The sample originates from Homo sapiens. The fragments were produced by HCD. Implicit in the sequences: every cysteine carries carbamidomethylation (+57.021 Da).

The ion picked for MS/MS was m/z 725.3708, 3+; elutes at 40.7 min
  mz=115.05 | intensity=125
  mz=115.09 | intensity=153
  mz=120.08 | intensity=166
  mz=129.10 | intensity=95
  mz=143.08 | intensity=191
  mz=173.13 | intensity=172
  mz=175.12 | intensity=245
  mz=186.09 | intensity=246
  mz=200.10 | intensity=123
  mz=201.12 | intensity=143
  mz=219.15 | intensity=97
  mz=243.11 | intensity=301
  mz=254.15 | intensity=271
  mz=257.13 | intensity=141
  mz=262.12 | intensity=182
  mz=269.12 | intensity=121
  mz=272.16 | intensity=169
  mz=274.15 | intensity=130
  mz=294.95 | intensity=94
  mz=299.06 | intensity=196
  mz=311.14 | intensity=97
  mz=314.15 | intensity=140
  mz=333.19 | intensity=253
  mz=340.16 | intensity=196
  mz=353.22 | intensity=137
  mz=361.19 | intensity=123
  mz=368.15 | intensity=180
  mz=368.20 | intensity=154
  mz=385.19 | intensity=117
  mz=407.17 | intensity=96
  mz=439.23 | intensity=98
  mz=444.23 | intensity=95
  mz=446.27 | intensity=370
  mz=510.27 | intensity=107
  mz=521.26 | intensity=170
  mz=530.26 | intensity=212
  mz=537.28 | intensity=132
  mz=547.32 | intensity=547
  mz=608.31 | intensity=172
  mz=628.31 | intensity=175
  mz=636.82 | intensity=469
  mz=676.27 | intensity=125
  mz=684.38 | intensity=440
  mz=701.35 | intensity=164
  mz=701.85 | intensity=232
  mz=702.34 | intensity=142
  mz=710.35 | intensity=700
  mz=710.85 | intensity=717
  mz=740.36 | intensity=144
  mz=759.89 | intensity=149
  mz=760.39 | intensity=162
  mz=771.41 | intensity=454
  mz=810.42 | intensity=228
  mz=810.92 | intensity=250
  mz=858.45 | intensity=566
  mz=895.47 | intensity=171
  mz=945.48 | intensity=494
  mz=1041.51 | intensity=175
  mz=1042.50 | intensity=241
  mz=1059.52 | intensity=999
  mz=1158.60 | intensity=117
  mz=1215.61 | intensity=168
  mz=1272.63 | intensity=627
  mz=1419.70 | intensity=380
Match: AAGGQGLTVFGGVNSSSHTGTLR
Conf.: firm, 99%
Mass error: +1.4 ppm | Matched intensity: 84% | Protein match: Tyrosine-protein kinase Fyn (FYN, P06241) | Protein positions: 55-77 | Precursor neutral mass: 2173.091 Da
Annotation: 115.05 internal-GG, 115.09 a2+, 120.08 immonium F, 143.08 b2+, 173.13 internal-TV-CO, 175.12 y1+, 186.09 internal-GQ, 200.10 b3+, 201.12 internal-TV, 243.11 internal-GGQ, 254.15 internal-GLT-H2O, 257.13 b4+, 262.12 internal-FGG, 272.16 internal-GLT, 314.15 internal-AGGQ, 361.19 internal-VFGG, 368.15 b5-NH3+, 385.19 b5+, 446.27 y4+, 521.26 y10-H2O++, 530.26 y10++, 537.28 b7-H2O+, 547.32 y5+, 608.31 y12++, 628.31 y13-NH3++, 636.82 y13++, 684.38 y6+, 701.35 y14-H2O++, 701.85 y14-NH3++, 710.35 y14++, 710.85 y14++ isotope, 759.89 y15++, 760.39 y15++ isotope, 771.41 y7+, 810.42 y16++, 810.92 y16++ isotope, 858.45 y8+, 895.47 y18++, 945.48 y9+, 1041.51 y10-H2O+, 1042.50 y10-NH3+, 1059.52 y10+, 1158.60 y11+, 1215.61 y12+, 1272.63 y13+, 1419.70 y14+